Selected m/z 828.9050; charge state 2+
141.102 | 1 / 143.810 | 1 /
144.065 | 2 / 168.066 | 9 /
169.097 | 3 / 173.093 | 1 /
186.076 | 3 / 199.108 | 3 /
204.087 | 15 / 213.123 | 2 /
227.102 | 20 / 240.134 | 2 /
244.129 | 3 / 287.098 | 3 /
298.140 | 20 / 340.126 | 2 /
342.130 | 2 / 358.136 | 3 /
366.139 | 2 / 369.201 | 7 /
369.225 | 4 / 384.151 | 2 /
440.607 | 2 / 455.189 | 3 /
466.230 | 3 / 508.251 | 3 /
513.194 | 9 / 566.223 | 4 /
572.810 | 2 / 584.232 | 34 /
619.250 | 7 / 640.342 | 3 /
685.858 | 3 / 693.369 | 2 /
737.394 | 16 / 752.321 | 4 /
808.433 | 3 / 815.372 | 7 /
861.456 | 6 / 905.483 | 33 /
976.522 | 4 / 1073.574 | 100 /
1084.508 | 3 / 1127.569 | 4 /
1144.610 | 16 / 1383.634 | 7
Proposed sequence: GGGDPEAPAPAPAAERPP
Estimated probability: 99%
Modified residues: none; Chemical formula: C71H109N21O25; Share of listed intensity explained: 76%; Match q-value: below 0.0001; Observed mass: 1655.795 Da
Peak labels:
mz,ion
1073.574,y11+
584.232,b7+
905.483,y9+
298.140,int(PEA)
227.102,int(PE)
737.394,y7+
1144.610,y12+
513.194,b6+
566.223,b7-H2O+
369.225,y3+
752.321,b9+
976.522,y10+
466.230,int(PEAPA)
169.097,int(AP)
685.858,y14++
199.108,int(PE-CO)
287.098,b4+
808.433,y8+
640.342,y6+
366.139,b5-H2O+
213.123,y2+
384.151,b5+
572.810,y12++
240.134,int(APA)
342.130,int(DPE)
141.102,int(AP-CO)

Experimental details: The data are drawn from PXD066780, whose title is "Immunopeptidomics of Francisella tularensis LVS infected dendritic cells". Protease: none. Acquisition instrument: Q Exactive.